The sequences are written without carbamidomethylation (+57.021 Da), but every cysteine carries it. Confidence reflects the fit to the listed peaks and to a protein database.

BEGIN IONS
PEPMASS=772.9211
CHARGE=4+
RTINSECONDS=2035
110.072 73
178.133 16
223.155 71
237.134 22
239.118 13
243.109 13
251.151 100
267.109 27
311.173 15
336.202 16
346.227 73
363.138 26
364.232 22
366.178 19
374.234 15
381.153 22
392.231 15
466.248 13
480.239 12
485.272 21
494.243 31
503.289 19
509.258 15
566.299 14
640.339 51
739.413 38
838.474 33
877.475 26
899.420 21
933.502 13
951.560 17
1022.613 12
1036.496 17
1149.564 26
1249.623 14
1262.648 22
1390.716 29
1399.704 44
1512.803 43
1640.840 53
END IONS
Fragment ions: y3+ at 374.234 | y4+ at 503.289 | y5+ at 640.339 | y6+ at 739.413 | y7+ at 838.474 | y8+ at 951.560 | y9+ at 1022.613 | b2+ at 251.151 | b3+ at 364.232 | b12+ at 1399.704 | b13+ at 1512.803 | b14+ at 1640.840 | b15++ at 877.475 | y4-H2O+ at 485.272 | b3-H2O+ at 346.227 | a2+ at 223.155 | internal VH at 237.134 | internal AGN at 243.109 | internal HE at 267.109 | internal VVH at 336.202 | internal HEN-H2O at 363.138 | internal VHE at 366.178 | internal HEN at 381.153 | imm. H at 110.072
Top candidate: HLLHTVNRPDSELQLAAGNALVVHENLK (fairly high)
PTMs: none | Molecular formula: C135H222N42O41 | Calculated mass: 3087.6578 Da | Precursor error: -0.8 ppm | Matched intensity: 75% | Bond coverage: 13 of 27 | Precursor neutral mass: 3087.655 Da | Order not fixed by the main ion series: H1-L2, H4-E12, A16-N19, N26-K28

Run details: The biological source of the sample is Oryctolagus cuniculus. Sample conditions: strain: paternal line R; material: seminal plasma; extract: 1D SDS-PAGE gel slices, in-gel trypsin digest. Proteins were digested with trypsin. Note that the instrument was TripleTOF 5600.